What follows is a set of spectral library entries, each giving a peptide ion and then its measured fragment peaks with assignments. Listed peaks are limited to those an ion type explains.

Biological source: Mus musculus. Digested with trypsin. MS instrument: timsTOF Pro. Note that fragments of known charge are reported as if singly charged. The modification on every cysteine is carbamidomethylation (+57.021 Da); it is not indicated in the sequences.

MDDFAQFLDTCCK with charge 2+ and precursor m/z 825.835
362.100	41 b3;
378.126	13 int(DDF);
467.170	10 y3;
552.213	8 a5;
562.197	9 b5-18;
568.217	28 y4;
580.207	11 b5;
683.244	61 y5;
708.263	11 b6;
796.331	100 y6;
943.405	84 y7;
1071.459	69 y8;
1142.495	46 y9
Assignment confidence: 99%

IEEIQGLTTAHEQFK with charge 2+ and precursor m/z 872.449
243.137	10 b2;
276.168	11 y2-18;
372.173	100 b3;
485.254	21 b4;
653.314	12 b6-17;
670.330	15 b6;
688.336	12 y5;
842.421	9 y7-18;
866.477	11 b8-18;
961.475	63 y8;
1131.580	72 y10;
1193.603	12 b11;
1241.621	17 y11-18;
1259.638	40 y11;
1372.725	25 y12;
1743.892	100 parent
Assignment confidence: 99%